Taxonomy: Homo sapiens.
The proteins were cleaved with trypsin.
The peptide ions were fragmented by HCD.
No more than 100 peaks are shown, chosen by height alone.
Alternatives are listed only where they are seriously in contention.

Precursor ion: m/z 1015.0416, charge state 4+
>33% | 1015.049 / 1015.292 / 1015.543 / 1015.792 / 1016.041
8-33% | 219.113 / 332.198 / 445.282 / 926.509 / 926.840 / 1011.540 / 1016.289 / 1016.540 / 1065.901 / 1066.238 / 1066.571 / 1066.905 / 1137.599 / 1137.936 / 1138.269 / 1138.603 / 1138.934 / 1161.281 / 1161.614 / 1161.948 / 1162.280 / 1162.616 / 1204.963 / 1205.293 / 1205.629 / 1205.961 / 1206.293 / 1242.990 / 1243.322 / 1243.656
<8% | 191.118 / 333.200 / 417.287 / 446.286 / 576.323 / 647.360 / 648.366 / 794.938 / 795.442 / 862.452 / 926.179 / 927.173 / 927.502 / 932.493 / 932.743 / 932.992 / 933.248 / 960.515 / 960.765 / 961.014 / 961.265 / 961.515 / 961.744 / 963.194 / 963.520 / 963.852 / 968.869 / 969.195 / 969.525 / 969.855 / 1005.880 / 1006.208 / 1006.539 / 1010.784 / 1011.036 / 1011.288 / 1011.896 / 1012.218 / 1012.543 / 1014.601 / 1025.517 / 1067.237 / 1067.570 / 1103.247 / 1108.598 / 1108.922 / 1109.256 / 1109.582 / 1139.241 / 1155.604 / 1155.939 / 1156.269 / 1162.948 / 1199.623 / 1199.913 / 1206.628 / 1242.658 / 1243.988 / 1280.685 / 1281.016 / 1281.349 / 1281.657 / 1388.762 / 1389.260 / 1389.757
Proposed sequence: AFLLMASQYQQPHENDVAALLKPISEKIQEIQTFR, confident, 99%
Monoisotopic mass: 4056.1143 Da; Bonds covered: 11 of 34; Order not shown by the fragments: A1-F2, P12-K22, P23-R35
Fragment assignments: 191.118: a2+, 219.113: b2+, 332.198: b3+, 333.200: b3+ iso1, 417.287: a4+, 445.282: b4+, 446.286: b4+ iso1, 576.323: b5+, 647.360: b6+, 648.366: b6+ iso1, 794.938: y13++, 795.442: y13++ iso1, 862.452: b8+, 926.179: y24+++, 926.509: y24+++ iso1, 926.840: y24+++ iso2, 927.173: y24+++ iso3, 960.515: y33++++, 960.765: y33++++ iso1, 961.014: y33++++ iso2, 961.265: y33++++ iso3, 968.869: y25+++, 1010.784: prec-NH3++++, 1011.036: prec-NH3++++ iso1, 1011.288: prec-NH3++++ iso2, 1011.540: prec-NH3++++ iso3, 1025.517: b9+, 1065.901: y27+++, 1066.238: y27+++ iso1, 1066.571: y27+++ iso2, 1066.905: y27+++ iso3, 1108.598: y28+++, 1137.599: y29+++, 1137.936: y29+++ iso1, 1138.269: y29+++ iso2, 1138.603: y29+++ iso3, 1161.281: y30+++, 1161.614: y30+++ iso1, 1161.948: y30+++ iso2, 1162.280: y30+++ iso3, 1204.963: y31+++, 1205.293: y31+++ iso1, 1205.629: y31+++ iso2, 1205.961: y31+++ iso3, 1242.658: y32+++, 1242.990: y32+++ iso1, 1243.322: y32+++ iso2, 1243.656: y32+++ iso3, 1281.657: b11+, 1388.762: y24++, 1389.260: y24++ iso1, 1389.757: y24++ iso2